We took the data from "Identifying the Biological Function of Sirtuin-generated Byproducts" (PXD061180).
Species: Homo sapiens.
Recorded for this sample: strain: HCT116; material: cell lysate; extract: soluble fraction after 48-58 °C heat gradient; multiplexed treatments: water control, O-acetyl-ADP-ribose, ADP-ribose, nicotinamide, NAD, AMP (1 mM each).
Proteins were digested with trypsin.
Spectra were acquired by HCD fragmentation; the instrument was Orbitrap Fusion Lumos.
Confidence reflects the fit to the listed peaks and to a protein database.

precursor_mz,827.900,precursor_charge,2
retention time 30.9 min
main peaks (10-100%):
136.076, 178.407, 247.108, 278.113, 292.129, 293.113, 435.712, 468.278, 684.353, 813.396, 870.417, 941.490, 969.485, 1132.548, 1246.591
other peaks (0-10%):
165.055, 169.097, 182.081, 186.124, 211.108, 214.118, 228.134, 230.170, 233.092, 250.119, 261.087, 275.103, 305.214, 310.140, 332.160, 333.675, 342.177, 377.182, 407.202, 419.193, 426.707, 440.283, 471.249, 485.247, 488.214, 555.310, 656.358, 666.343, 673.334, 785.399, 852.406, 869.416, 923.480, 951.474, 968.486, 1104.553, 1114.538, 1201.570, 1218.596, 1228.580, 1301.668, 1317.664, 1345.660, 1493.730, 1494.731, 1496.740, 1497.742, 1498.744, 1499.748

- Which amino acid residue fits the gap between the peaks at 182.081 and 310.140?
  The spacing of 128.059 matches glutamine (Q), whose residue mass is 128.059.

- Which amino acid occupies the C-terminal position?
  Y, tyrosine.

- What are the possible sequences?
  (+304.21)-YSEEGVYNVQY
How sure: near certain
Other contenders: none

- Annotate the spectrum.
  182.08 is y1, 310.14 is y2, 468.28 is b1, 555.31 is b2, 684.35 is b3, 813.40 is b4, 870.42 is b5, 969.49 is b6, 1132.55 is b7, 1246.59 is b8, 1345.66 is b9, 292.13 is y2-H2O, 293.11 is y2-NH3, 666.34 is b3-H2O, 852.41 is b5-H2O, 951.47 is b6-H2O, 1114.54 is b7-H2O, 1228.58 is b8-H2O, 440.28 is a1, 656.36 is a3, 785.40 is a4, 941.49 is a6, 1104.55 is a7, 1218.60 is a8, 1317.66 is a9, 186.12 is NV-CO internal, 214.12 is NV internal, 228.13 is VQ internal, 250.12 is YN-CO internal, 278.11 is YN internal, 342.18 is NVQ internal, 377.18 is VYN internal, 136.08 is Imm-Y, 305.21 is intact tag

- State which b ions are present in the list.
  b1, b2, b3, b4, b5, b6, b7, b8 and b9.

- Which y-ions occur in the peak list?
  y1 and y2.

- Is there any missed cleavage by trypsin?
  No site was missed.

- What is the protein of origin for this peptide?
  Palmitoyl-protein thioesterase ABHD10, mitochondrial (ABHD10, Q9NUJ1), residues 209 to 219.